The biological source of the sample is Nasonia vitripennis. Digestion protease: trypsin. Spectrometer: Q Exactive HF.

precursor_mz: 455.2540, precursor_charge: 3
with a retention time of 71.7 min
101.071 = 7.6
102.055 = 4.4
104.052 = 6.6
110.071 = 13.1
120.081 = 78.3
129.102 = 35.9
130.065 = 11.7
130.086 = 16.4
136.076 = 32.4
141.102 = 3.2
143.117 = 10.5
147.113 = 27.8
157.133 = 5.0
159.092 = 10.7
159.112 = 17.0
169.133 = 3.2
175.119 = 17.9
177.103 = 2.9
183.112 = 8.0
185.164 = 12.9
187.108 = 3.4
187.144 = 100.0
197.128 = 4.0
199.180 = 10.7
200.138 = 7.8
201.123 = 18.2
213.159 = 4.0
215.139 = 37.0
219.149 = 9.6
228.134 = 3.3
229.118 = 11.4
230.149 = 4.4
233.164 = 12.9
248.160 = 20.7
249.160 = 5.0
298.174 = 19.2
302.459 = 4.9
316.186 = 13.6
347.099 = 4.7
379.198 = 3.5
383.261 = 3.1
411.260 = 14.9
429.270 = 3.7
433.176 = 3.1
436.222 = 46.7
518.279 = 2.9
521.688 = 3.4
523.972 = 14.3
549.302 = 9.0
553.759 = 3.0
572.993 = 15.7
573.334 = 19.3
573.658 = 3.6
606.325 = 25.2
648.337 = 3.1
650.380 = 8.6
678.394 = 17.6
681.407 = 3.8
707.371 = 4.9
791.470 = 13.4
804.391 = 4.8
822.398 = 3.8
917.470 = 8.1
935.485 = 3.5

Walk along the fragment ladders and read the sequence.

The neutral mass calculated from the precursor m/z 455.2540 and charge 3+ is 1362.740 Da.

Here is the y series, read from the C-terminus and starting from water plus a proton (19.018):
y1 147.113: +128.095 = K
y2 248.160: +101.047 = T
y3 379.198: +131.038 = M
y4 436.222: +57.024 = G
y5 549.302: +113.080 = L/I
y6 606.325: +57.023 = G
y7 707.371: +101.046 = T
y8 822.398: +115.027 = D
y9 935.485: +113.087 = L/I
From the final y ion to the full peptide (MH+): 428.26 = a gap of unknown composition

b fragments, read from the N-terminus, starting with one proton (1.007):
b2 215.139: +214.132 = maybe L/I + T; order not shown
b3 316.186: +101.047 = T
b4 429.270: +113.084 = L/I

Together the steps give <gap 214.132>TLLDTGLGMTK, with each open stretch written as its mass. Read L as L or I.

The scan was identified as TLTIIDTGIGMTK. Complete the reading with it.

Gap 214.132 -> TL (214.132)
Whole peptide: calculated 1362.743 Da, measured 1362.740.

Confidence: confident
Peak labels: 104.05 = M immonium; 129.10 = y1-H2O; 130.09 = y1-NH3; 147.11 = y1; 187.14 = a2; 197.13 = b2-H2O; 201.12 = internal ID-CO; 215.14 = b2; 228.13 = internal GIG; 229.12 = internal ID; 230.15 = y2-H2O; 248.16 = y2; 298.17 = b3-H2O; 316.19 = b3; 379.20 = y3; 411.26 = b4-H2O; 429.27 = b4; 436.22 = y4; 549.30 = y5; 606.33 = y6; 707.37 = y7; 804.39 = y8-H2O; 822.40 = y8; 917.47 = y9-H2O; 935.49 = y9